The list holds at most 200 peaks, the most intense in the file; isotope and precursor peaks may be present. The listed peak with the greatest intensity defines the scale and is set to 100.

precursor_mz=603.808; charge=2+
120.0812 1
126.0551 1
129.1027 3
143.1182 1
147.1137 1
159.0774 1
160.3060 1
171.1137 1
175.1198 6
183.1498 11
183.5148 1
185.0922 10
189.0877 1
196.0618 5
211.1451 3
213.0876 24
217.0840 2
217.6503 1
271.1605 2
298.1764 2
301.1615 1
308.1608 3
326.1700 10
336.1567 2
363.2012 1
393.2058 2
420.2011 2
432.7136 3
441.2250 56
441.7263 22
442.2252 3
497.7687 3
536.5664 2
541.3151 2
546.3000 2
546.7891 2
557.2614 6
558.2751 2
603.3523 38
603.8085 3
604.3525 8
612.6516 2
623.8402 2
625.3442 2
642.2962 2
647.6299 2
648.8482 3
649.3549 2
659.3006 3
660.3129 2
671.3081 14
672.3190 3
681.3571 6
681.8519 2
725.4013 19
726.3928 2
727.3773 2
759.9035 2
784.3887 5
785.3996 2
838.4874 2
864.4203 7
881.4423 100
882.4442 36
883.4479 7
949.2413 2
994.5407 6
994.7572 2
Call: DPIPLNHNMR
Confidence: 99%
Elemental formula: C51H83N17O15S; Calculated monoisotopic mass: 1205.5975 Da; Residues the ladder does not order: N8-M9
Annotation: y1 = 175.12; y3 = 420.20; y4 = 557.26; y5 = 671.31; y5 2+ = 336.16; y6 = 784.39; y7 = 881.44; y7 2+ = 441.23; y8 = 994.54; y8 2+ = 497.77; y9 2+ = 546.30; b2 = 213.09; b3 = 326.17; y7-NH3 = 864.42; y7-NH3 2+ = 432.71; b3-H2O = 308.16; a2 = 185.09; a3 = 298.18; precursor 2+ = 603.81; PI-CO internal = 183.15; PI internal = 211.15; y7 2+ iso1 = 441.73; y7 2+ iso2 = 442.23; y7 iso1 = 882.44; y7 iso2 = 883.45

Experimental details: Biological source: Homo sapiens. Fragment ions were generated by HCD.